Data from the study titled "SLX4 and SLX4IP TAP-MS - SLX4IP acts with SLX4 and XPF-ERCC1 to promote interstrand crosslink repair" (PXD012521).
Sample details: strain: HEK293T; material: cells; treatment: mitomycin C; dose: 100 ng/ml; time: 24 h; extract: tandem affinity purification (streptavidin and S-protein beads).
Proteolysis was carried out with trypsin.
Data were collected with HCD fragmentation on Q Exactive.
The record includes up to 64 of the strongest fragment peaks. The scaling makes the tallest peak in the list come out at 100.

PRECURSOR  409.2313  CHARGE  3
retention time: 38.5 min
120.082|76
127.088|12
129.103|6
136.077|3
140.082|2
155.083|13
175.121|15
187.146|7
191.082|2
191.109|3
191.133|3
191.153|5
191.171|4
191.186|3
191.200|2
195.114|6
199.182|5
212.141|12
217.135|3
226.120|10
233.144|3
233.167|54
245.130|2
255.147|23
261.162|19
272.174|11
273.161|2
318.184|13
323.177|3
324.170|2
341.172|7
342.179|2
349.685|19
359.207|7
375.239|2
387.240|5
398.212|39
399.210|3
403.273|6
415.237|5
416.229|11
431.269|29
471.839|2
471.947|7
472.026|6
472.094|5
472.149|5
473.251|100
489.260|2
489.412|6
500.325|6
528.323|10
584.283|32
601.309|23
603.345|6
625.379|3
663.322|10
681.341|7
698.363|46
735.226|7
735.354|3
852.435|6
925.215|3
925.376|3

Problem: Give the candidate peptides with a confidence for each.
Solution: FLLGPPQGGSPR
Assignment confidence: very strong

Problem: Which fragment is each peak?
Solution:
473.25 → y5
120.08 → immonium F
233.17 → a2
698.36 → y7
398.21 → y8²⁺
584.28 → y6-NH3
431.27 → b4
601.31 → y6
255.15 → y2-NH3
261.16 → b2
349.69 → y7²⁺
175.12 → y1
155.08 → internal GP
127.09 → internal GP-CO
416.23 → y4
272.17 → y2
226.12 → internal PQ
528.32 → b5
681.34 → y7-NH3
341.17 → y7-NH3²⁺
359.21 → y3
500.33 → a5
852.44 → y9
195.11 → internal PP
403.27 → a4
323.18 → internal PPQ
625.38 → b6
342.18 → y3-NH3

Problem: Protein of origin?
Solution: Structure-specific endonuclease subunit SLX4 (SLX4, Q8IY92), residues 1035 to 1046.

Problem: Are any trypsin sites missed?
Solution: No missed sites.

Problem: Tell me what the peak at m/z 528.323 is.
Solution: That's b5 at m/z 528.323, in other words the first 5 residues (FLLGP), charge 1+.

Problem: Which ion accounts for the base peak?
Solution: The signal at m/z 473.251 is annotated y5: the last 5 residues (GGSPR), charge 1+.